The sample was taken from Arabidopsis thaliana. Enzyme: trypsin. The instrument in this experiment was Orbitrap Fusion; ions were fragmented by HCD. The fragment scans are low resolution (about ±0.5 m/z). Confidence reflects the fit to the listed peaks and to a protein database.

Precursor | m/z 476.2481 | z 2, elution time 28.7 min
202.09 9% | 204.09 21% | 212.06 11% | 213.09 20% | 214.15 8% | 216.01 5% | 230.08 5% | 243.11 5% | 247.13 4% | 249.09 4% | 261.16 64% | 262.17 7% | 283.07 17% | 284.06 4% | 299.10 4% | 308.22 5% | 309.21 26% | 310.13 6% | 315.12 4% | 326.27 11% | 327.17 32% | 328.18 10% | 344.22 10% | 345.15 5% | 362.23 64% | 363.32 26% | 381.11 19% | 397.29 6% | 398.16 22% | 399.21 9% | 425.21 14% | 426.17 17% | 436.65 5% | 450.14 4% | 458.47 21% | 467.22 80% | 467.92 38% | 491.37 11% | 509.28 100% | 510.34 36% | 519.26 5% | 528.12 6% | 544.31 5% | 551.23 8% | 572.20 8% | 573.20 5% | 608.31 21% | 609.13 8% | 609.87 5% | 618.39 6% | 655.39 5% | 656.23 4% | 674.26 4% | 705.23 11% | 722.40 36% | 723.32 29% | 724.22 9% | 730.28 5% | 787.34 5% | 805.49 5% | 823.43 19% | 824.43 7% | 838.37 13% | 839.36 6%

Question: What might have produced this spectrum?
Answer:
1) QTNVFTGGK (confidence 99%)

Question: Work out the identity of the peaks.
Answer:
204.09 y2
261.16 y3
362.23 y4
509.28 y5
608.31 y6
722.40 y7
823.43 y8
230.08 b2
243.11 y3-H2O
212.06 b2-H2O
213.09 b2-NH3
327.17 b3-NH3
425.21 b4-H2O
426.17 b4-NH3
572.20 b5-H2O
674.26 b6-NH3
730.28 b7-H2O
787.34 b8-H2O
202.09 a2
344.22 b3 or y4-H2O
467.22 precursor-H2O^2
510.34 y5 isotope
609.13 y6 isotope
824.43 y8 isotope

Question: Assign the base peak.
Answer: m/z 509.28 = y5; the last 5 residues (FTGGK), charge 1+.